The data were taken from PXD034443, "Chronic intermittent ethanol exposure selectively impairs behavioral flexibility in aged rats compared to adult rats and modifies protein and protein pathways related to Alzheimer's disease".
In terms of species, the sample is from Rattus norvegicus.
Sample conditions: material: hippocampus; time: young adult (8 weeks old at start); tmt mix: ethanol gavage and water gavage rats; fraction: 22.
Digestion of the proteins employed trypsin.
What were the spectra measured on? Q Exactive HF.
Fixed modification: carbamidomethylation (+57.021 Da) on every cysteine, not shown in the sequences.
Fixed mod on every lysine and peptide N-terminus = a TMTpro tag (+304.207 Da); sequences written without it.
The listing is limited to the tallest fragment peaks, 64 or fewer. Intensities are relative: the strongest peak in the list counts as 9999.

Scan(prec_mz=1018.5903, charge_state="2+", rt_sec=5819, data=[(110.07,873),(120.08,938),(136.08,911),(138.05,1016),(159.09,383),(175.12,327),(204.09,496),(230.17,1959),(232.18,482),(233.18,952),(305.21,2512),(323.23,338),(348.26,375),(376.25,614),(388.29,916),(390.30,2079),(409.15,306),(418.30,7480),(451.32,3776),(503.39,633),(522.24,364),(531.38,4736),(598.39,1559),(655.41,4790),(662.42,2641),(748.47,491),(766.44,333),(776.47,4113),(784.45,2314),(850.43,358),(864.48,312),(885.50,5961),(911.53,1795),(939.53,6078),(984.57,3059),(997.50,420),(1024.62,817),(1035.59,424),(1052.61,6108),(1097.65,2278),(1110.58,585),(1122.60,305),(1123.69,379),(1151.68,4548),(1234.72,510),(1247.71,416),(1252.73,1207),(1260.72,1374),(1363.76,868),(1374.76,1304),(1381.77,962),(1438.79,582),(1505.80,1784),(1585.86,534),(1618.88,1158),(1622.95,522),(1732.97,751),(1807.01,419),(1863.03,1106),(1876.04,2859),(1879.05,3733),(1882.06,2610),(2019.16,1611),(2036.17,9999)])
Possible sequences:
1. LIMNYLVTEGFK (secure, 99%)
PTMs: only the fixed ones
Formula: C83[13C]14H156N16[15N]4O24S
Precursor error: -0.6 ppm
Share of listed intensity explained: 79%
Cleavages seen: 11 of 11
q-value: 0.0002
Measured neutral mass: 2035.166 Da
Annotation:
m/z 120.08: immonium F
m/z 136.08: immonium Y
m/z 305.21: whole tag
m/z 390.30: a1
m/z 409.15: internal MNY
m/z 418.30: b1
m/z 451.32: y1
m/z 503.39: a2
m/z 522.24: internal IMNY
m/z 531.38: b2
m/z 598.39: y2
m/z 655.41: y3
m/z 662.42: b3
m/z 748.47: a4
m/z 766.44: y4-H2O
m/z 776.47: b4
m/z 784.45: y4
m/z 885.50: y5
m/z 911.53: a5
m/z 939.53: b5
m/z 984.57: y6
m/z 1024.62: a6
m/z 1035.59: b6-NH3
m/z 1052.61: b6
m/z 1097.65: y7
m/z 1123.69: a7
m/z 1151.68: b7
m/z 1234.72: b8-H2O
m/z 1252.73: b8
m/z 1260.72: y8
m/z 1363.76: b9-H2O
m/z 1374.76: y9
m/z 1381.77: b9
m/z 1438.79: b10
m/z 1505.80: y10
m/z 1585.86: b11
m/z 1618.88: y11
m/z 2036.17: p